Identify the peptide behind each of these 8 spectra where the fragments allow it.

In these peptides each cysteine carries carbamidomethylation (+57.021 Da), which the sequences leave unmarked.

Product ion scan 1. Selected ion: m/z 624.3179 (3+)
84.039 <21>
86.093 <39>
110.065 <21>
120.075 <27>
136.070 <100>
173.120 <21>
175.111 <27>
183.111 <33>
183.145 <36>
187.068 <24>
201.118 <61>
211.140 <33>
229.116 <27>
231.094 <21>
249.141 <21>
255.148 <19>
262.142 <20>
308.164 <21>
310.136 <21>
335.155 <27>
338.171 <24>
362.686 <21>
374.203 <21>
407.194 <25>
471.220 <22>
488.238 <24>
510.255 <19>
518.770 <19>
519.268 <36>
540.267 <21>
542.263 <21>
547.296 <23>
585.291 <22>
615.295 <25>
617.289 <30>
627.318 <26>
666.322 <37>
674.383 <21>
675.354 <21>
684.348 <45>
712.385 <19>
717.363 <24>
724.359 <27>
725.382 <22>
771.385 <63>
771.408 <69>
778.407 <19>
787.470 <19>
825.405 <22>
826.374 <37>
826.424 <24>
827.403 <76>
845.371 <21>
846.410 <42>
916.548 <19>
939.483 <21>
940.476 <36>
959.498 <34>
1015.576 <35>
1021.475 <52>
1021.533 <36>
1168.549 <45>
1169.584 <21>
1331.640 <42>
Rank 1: LDTPLYFSYSHLVCR (high, 99%)
Cleavages seen: 8 of 14
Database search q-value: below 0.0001
Neutral mass: 1869.932 Da
Order not shown by the fragments: L1-D2, T3-L5, S8-Y9, L12-V13, C14-R15
Annotated peaks: 86.093 = Imm-L/I; 201.118 = a2+; 229.116 = b2+; 335.155 = y2+; 547.296 = y4+; 666.322 = y10++; 684.348 = y5+; 771.385 = y6+; 1021.475 = y8+; 1168.549 = y9+; 1331.640 = y10+

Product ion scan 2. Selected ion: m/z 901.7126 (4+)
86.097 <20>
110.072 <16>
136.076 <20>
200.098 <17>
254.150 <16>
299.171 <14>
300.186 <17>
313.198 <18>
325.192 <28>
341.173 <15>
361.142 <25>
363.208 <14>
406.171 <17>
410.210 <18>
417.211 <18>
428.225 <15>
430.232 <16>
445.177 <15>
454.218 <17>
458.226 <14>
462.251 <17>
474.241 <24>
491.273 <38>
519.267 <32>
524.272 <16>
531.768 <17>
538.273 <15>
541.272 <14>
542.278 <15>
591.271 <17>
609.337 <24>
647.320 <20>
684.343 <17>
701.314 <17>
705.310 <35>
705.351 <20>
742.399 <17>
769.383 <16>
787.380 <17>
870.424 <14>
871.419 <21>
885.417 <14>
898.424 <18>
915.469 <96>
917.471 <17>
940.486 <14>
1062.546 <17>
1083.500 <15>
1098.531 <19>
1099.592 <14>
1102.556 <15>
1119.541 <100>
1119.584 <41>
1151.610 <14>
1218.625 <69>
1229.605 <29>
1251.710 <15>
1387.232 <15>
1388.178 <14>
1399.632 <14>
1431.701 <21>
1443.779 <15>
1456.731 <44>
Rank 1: AGGYGIQALGGMLVESVHGDFLNVVGFPLNHFCK (fairly high, 90%)
Cleavages seen: 10 of 33
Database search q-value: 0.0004
Neutral mass: 3602.821 Da
Order not shown by the fragments: A1-G5, I6-Q7, A8-L22, N23-V24, P28-L29, F32-K34
Annotated peaks: 86.097 = Imm-L/I; 110.072 = Imm-H; 136.076 = Imm-Y; 299.171 = internal-GIQ; 406.171 = b5+; 454.218 = y3+; 458.226 = y7++; 531.768 = y8++; 591.271 = y4+; 647.320 = b7+; 701.314 = b8-NH3+; 705.310 = y5+; 871.419 = b10-NH3+; 898.424 = y7-NH3+; 1119.541 = y9+; 1218.625 = y10+; 1431.701 = y12+

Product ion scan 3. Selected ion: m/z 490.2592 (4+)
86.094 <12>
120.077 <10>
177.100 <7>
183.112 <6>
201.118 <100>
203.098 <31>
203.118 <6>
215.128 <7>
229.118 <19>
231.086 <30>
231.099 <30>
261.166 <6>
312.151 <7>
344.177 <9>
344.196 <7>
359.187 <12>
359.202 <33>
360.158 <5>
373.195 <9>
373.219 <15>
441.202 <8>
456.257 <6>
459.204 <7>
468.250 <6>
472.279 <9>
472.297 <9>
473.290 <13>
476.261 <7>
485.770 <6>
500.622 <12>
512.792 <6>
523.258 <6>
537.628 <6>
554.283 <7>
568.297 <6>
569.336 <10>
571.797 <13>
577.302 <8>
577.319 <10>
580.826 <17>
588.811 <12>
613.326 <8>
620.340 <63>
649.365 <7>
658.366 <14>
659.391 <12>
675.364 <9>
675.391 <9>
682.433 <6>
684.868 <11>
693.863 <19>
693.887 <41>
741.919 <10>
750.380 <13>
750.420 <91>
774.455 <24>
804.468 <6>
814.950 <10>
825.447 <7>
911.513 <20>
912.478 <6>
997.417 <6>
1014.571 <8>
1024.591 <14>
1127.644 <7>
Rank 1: DITELFSQLHVSSKPEK (high, 99%)
Cleavages seen: 8 of 16
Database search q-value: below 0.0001
Neutral mass: 1957.008 Da
Order not shown by the fragments: D1-I2, S7-Q8, H10-V11, S12-K17
Annotated peaks: 86.094 = Imm-L/I; 229.118 = b2+; 312.151 = b3-H2O+; 441.202 = b4-H2O+; 456.257 = y8++; 459.204 = b4+; 500.622 = y13+++; 512.792 = y9++; 554.283 = b5-H2O+; 577.302 = y15+++; 620.340 = y11++; 675.364 = y6+; 684.868 = y12-H2O++; 693.863 = y12++; 750.420 = y13++; 814.950 = y14++; 1024.591 = y9+

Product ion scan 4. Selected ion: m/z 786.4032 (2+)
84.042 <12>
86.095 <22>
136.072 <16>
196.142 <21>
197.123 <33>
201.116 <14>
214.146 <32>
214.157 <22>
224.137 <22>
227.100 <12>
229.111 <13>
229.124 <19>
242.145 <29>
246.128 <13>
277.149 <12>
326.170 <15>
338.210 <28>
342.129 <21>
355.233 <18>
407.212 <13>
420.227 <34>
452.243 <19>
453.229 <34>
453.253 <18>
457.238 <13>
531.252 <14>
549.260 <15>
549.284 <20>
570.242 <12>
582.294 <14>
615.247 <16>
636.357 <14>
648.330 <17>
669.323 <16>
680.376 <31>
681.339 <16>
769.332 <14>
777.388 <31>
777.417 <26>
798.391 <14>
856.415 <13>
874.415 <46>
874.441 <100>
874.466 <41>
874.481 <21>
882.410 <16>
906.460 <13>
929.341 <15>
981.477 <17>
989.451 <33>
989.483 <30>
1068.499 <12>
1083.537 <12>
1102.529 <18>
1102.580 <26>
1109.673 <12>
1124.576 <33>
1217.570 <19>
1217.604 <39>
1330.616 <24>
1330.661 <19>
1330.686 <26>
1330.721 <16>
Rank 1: QLLDLDPEVECLK (high, 99%)
Cleavages seen: 9 of 12
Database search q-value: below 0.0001
Neutral mass: 1570.792 Da
Order not shown by the fragments: Q1-L2, C11-K13
Annotated peaks: 86.095 = Imm-L/I; 214.157 = a2+; 224.137 = b2-H2O+; 326.170 = internal-LDP; 338.210 = b3-NH3+; 342.129 = internal-DPE; 355.233 = b3+; 420.227 = y3+; 452.243 = b4-H2O+; 453.229 = b4-NH3+; 531.252 = y4-H2O+; 549.260 = y4+; 648.330 = y5+; 681.339 = b6-NH3+; 777.388 = y6+; 777.417 = b7-H2O+; 856.415 = y7-H2O+; 874.441 = y7+; 906.460 = b8-H2O+; 989.451 = y8+; 1102.529 = y9+; 1217.570 = y10+; 1330.661 = y11+

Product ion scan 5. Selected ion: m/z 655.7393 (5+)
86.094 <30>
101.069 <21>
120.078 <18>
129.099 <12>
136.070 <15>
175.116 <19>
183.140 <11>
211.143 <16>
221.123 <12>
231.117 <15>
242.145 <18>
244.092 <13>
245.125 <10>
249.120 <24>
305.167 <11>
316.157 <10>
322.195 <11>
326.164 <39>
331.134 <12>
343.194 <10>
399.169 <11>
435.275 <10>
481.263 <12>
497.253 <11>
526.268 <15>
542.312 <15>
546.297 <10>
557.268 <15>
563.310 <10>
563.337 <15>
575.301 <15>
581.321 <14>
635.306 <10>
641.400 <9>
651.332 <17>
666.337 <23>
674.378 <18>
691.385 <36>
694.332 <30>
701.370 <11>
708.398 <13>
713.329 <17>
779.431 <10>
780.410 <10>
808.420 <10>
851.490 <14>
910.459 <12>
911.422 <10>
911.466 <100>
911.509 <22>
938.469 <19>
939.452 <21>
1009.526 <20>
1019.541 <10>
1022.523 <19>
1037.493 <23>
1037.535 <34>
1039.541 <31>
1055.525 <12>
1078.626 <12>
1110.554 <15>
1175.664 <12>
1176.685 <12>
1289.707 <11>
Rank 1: KLVNSVAGCADDALAGLVACNPNLQLLQGHR (fairly high, 90%)
Cleavages seen: 8 of 30
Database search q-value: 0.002
Neutral mass: 3273.660 Da
Order not shown by the fragments: K1-V6, A7-C20, Q25-L27, Q28-H30
Annotated peaks: 86.094 = Imm-L/I; 175.116 = y1+; 322.195 = y8+++; 497.253 = y4+; 641.400 = b6+; 851.490 = y7+; 911.466 = b9-H2O+; 1078.626 = y9+; 1175.664 = y10+; 1289.707 = y11+

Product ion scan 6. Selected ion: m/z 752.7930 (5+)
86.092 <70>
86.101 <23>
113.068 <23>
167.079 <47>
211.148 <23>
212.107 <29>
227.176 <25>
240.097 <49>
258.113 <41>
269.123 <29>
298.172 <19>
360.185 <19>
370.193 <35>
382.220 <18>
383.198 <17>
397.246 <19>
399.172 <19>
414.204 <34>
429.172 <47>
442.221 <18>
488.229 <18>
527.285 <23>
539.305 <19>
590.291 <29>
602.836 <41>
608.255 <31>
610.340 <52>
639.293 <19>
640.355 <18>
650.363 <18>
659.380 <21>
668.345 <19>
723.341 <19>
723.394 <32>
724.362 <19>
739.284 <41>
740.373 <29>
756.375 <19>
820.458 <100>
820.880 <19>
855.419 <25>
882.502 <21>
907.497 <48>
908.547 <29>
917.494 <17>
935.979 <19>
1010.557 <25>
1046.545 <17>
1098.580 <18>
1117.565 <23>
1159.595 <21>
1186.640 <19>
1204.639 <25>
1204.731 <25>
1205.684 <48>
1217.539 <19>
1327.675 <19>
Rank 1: EQPGNTISAGQEDFPSVLLETAASLPSLSPLSAASFK (low, 60%); or something else (low, 40%)
Neutral mass: 3758.929 Da
Annotated peaks: 240.097 = b2-H2O+; 258.113 = b2+; 397.246 = internal-PSVL; 527.285 = internal-PLSAAS; 602.836 = y12++; 650.363 = y13-H2O++; 659.380 = y13++; 723.341 = b7-NH3+; 723.394 = y7+; 740.373 = b7+; 820.458 = y8+; 907.497 = y9+; 1186.640 = y12-H2O+; 1204.639 = y12+

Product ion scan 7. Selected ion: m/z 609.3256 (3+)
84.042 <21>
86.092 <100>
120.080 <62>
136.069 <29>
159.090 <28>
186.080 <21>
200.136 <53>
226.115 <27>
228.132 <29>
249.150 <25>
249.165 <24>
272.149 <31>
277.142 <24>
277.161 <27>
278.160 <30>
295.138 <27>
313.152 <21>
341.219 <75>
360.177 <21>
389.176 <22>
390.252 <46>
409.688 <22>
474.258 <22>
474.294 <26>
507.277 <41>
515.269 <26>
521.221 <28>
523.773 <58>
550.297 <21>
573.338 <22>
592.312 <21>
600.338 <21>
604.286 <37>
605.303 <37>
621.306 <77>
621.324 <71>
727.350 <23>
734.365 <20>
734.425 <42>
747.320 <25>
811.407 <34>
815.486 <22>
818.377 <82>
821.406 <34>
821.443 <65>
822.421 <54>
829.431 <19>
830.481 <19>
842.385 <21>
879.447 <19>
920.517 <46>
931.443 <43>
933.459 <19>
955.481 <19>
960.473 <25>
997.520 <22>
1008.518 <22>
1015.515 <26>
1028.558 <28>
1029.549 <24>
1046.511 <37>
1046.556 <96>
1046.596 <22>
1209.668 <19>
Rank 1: NLLYIYPQSLNFANR (fairly high, 90%)
Cleavages seen: 6 of 14
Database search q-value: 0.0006
Neutral mass: 1824.955 Da
Order not shown by the fragments: N1-L2, Y4-I5, P7-L10, F12-R15
Annotated peaks: 120.080 = Imm-F; 200.136 = a2+; 228.132 = b2+; 295.138 = internal-PQS-H2O; 313.152 = internal-PQS; 341.219 = b3+; 507.277 = y4+; 515.269 = y9-NH3++; 523.773 = y9++; 600.338 = b5-NH3+; 604.286 = y5-NH3+; 605.303 = y10++; 621.306 = y5+; 734.365 = y12-H2O++; 1046.556 = y9+

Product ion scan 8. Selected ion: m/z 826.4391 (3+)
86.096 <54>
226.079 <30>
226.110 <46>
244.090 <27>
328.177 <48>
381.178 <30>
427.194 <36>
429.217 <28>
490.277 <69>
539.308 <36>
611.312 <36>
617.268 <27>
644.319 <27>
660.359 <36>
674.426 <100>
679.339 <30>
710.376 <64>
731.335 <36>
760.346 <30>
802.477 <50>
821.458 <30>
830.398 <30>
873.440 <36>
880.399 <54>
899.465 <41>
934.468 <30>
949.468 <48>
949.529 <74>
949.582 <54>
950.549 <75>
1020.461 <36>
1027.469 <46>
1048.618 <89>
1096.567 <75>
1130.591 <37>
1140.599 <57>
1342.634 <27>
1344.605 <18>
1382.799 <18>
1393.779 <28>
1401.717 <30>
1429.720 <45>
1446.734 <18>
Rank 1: LRDPEVVASELGYVFQAITLTR (fairly high, 90%)
Cleavages seen: 7 of 21
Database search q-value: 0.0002
Neutral mass: 2476.295 Da
Order not shown by the fragments: L1-E5, V7-E10, L11-Y13, A17-R22
Annotated peaks: 86.096 = Imm-L/I; 611.312 = b5+; 674.426 = y6+; 710.376 = b6+; 802.477 = y7+; 949.529 = y8+; 1048.618 = y9+; 1096.567 = b10+; 1429.720 = b13+

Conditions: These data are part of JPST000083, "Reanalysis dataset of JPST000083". The sample was obtained from Homo sapiens. Proteins were digested with trypsin. Instrument | TripleTOF 5600.